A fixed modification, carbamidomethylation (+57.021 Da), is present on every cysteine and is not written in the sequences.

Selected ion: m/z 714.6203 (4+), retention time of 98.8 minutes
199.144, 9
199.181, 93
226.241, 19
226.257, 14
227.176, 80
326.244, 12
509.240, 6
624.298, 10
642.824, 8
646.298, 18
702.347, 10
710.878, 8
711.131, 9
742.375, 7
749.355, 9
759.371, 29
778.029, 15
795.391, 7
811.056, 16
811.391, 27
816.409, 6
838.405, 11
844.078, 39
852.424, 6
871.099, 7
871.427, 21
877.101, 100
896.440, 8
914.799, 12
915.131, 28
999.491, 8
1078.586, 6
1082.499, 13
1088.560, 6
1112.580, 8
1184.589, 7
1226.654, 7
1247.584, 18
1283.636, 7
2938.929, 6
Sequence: ILVVVSHSQDFLNGVCTNIIHM[Oxidation]QSK (fairly confident)
Elemental formula: C124H203N35O38S2
Monoisotopic mass: 2854.4470 Da
Share of listed intensity explained: 68%
Cleavages seen: 10 of 24
Species: Arabidopsis thaliana
Peak annotations:
y4: 509.240
y5 +H: 646.298
y10: 1247.584
y10^2+: 624.298
y12^2+ +GV: 702.347
y20^3+: 778.029
y21^3+ +V: 811.056
y22^3+ +V: 844.078
y23^3+ +V: 877.101
y24^3+ +L: 914.799
b2 +IL: 227.176
b3 +V: 326.244
b10: 1078.586
a2: 199.181
internal VV: 199.144
y21^3+ iso1: 811.391
y24^3+ iso1: 915.131

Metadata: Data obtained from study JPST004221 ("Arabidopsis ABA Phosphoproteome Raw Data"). This one is from Arabidopsis thaliana. Proteolysis was carried out with trypsin. Run on Q Exactive, fragmented with HCD.